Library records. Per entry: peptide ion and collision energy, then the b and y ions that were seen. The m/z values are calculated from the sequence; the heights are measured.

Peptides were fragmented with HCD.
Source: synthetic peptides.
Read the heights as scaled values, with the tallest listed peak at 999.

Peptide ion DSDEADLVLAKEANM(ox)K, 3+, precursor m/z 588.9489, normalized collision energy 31
m_z:147.1128; y:140; annotation:y1
m_z:203.0663; y:559; annotation:b2
m_z:294.1482; y:60; annotation:y2
m_z:318.0932; y:240; annotation:b3
m_z:404.2051; y:70; annotation:y7++
m_z:408.1911; y:70; annotation:y3
m_z:447.1358; y:100; annotation:b4
m_z:460.7471; y:170; annotation:y8++
m_z:479.2282; y:120; annotation:y4
m_z:510.2813; y:200; annotation:y9++
m_z:566.8234; y:250; annotation:y10++
m_z:608.2708; y:170; annotation:y5
m_z:624.3369; y:500; annotation:y11++
m_z:659.8554; y:999; annotation:y12++
m_z:724.3767; y:559; annotation:y13++
m_z:736.3658; y:230; annotation:y6
m_z:781.8901; y:899; annotation:y14++
m_z:807.4029; y:470; annotation:y7
m_z:825.4062; y:70; annotation:y15++
m_z:920.4870; y:539; annotation:y8
m_z:1019.5554; y:180; annotation:y9
m_z:1247.6664; y:40; annotation:y11

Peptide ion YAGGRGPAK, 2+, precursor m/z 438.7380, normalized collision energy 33
m_z:147.1128; y:230; annotation:y1
m_z:218.1499; y:20; annotation:y2
m_z:235.1077; y:140; annotation:b2
m_z:292.1292; y:10; annotation:b3
m_z:315.2027; y:20; annotation:y3
m_z:321.6877; y:80; annotation:y7++
m_z:357.2063; y:190; annotation:y8++
m_z:372.2242; y:50; annotation:y4
m_z:505.2518; y:20; annotation:b5
m_z:528.3253; y:20; annotation:y5
m_z:562.2732; y:30; annotation:b6
m_z:642.3682; y:999; annotation:y7
m_z:713.4053; y:829; annotation:y8
m_z:730.3631; y:90; annotation:b8

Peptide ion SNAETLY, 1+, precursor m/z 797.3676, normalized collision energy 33
m_z:182.0812; y:140; annotation:y1
m_z:202.0822; y:969; annotation:b2
m_z:273.1194; y:999; annotation:b3
m_z:295.1652; y:150; annotation:y2
m_z:402.1619; y:290; annotation:b4
m_z:503.2096; y:260; annotation:b5
m_z:616.2937; y:70; annotation:b6

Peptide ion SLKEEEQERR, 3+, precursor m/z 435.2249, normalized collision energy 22
m_z:166.1137; y:90; annotation:y2++
m_z:175.1190; y:20; annotation:y1
m_z:201.1234; y:100; annotation:b2
m_z:294.6642; y:40; annotation:y4++
m_z:331.2201; y:10; annotation:y2
m_z:359.1855; y:50; annotation:y5++
m_z:423.7068; y:70; annotation:y6++
m_z:458.2609; y:10; annotation:b4
m_z:488.2281; y:310; annotation:y7++
m_z:552.2756; y:999; annotation:y8++
m_z:565.2778; y:10; annotation:b9++
m_z:587.3035; y:20; annotation:b5
m_z:588.3212; y:10; annotation:y4
m_z:608.8177; y:20; annotation:y9++
m_z:973.4473; y:20; annotation:b8

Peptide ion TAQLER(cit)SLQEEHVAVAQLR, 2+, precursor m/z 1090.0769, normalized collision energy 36
m_z:173.0921; y:210; annotation:b2
m_z:175.1190; y:270; annotation:y1
m_z:301.1506; y:899; annotation:b3
m_z:414.2347; y:350; annotation:b4
m_z:416.2616; y:90; annotation:y3
m_z:487.2987; y:599; annotation:y4
m_z:543.2773; y:240; annotation:b5
m_z:586.3671; y:310; annotation:y5
m_z:657.4042; y:729; annotation:y6
m_z:740.3994; y:240; annotation:y13++
m_z:756.4727; y:390; annotation:y7
m_z:893.5316; y:719; annotation:y8
m_z:1022.5742; y:599; annotation:y9
m_z:1151.6167; y:639; annotation:y10
m_z:1279.6753; y:709; annotation:y11
m_z:1392.7594; y:460; annotation:y12
m_z:1479.7914; y:999; annotation:y13

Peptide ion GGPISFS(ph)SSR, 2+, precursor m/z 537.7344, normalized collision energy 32
m_z:115.0502; y:20; annotation:b2
m_z:175.1190; y:180; annotation:y1
m_z:212.1030; y:659; annotation:b3
m_z:325.1870; y:140; annotation:b4
m_z:349.1830; y:50; annotation:y3
m_z:412.2191; y:140; annotation:b5
m_z:480.7130; y:90; annotation:y8++
m_z:516.1814; y:140; annotation:y4
m_z:663.2498; y:300; annotation:y5
m_z:750.2818; y:999; annotation:y6
m_z:863.3658; y:190; annotation:y7

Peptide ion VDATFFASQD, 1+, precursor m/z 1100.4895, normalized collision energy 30
m_z:215.1026; y:324; annotation:b2
m_z:262.1034; y:929; annotation:y2
m_z:286.1397; y:689; annotation:b3
m_z:349.1354; y:999; annotation:y3
m_z:387.1874; y:464; annotation:b4
m_z:420.1725; y:253; annotation:y4
m_z:534.2559; y:859; annotation:b5
m_z:567.2409; y:619; annotation:y5
m_z:681.3243; y:535; annotation:b6
m_z:714.3093; y:295; annotation:y6
m_z:752.3614; y:295; annotation:b7

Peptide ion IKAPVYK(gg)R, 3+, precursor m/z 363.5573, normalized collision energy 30
m_z:175.1190; y:390; annotation:y1
m_z:205.6417; y:20; annotation:b4++
m_z:242.1863; y:180; annotation:b2
m_z:290.6637; y:30; annotation:y3++
m_z:313.2234; y:140; annotation:b3
m_z:388.7243; y:450; annotation:y5++
m_z:410.2762; y:70; annotation:b4
m_z:417.2568; y:420; annotation:y2
m_z:488.2903; y:40; annotation:y7++
m_z:509.3446; y:50; annotation:b5
m_z:580.3202; y:999; annotation:y3
m_z:679.3886; y:310; annotation:y4
m_z:776.4413; y:330; annotation:y5
m_z:847.4785; y:100; annotation:y6

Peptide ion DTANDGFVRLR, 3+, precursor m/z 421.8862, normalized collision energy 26
m_z:175.1190; y:10; annotation:y1
m_z:217.0819; y:80; annotation:b2
m_z:374.2348; y:180; annotation:y6++
m_z:431.7483; y:70; annotation:y7++
m_z:488.7698; y:360; annotation:y8++
m_z:524.2883; y:999; annotation:y9++
m_z:574.8122; y:30; annotation:y10++

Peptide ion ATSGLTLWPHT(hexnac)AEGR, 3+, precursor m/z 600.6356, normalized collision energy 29
m_z:173.0921; y:999; annotation:b2
m_z:175.1190; y:30; annotation:y1
m_z:232.1404; y:210; annotation:y2
m_z:317.1456; y:130; annotation:b4
m_z:430.2296; y:559; annotation:b5
m_z:432.2201; y:130; annotation:y4
m_z:437.2067; y:60; annotation:y6++
m_z:485.7331; y:250; annotation:y7++
m_z:531.2773; y:460; annotation:b6
m_z:578.7727; y:230; annotation:y8++
m_z:635.3148; y:140; annotation:y9++
m_z:644.3614; y:220; annotation:b7
m_z:685.8386; y:320; annotation:y10++
m_z:770.8914; y:180; annotation:y12++
m_z:814.4073; y:280; annotation:y13++
m_z:873.4061; y:60; annotation:y6
m_z:970.4589; y:959; annotation:y7
m_z:1156.5382; y:210; annotation:y8
m_z:1269.6222; y:40; annotation:y9

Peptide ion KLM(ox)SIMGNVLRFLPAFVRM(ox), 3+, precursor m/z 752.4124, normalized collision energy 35
m_z:166.0532; y:999; annotation:y1
m_z:242.1863; y:416; annotation:b2
m_z:368.6942; y:83; annotation:y6++
m_z:389.2217; y:166; annotation:b3
m_z:589.3378; y:83; annotation:b5
m_z:630.3517; y:166; annotation:b11++
m_z:633.3630; y:83; annotation:y10++
m_z:720.3783; y:166; annotation:b6
m_z:736.3810; y:583; annotation:y6
m_z:760.4280; y:416; annotation:b13++
m_z:768.4294; y:500; annotation:y13++
m_z:833.9496; y:916; annotation:y14++
m_z:844.4730; y:166; annotation:b15++
m_z:890.4917; y:250; annotation:y15++
m_z:934.0077; y:999; annotation:y16++
m_z:967.5414; y:166; annotation:b17++
m_z:990.5111; y:83; annotation:b9
m_z:1007.5254; y:666; annotation:y17++
m_z:1064.0674; y:333; annotation:y18++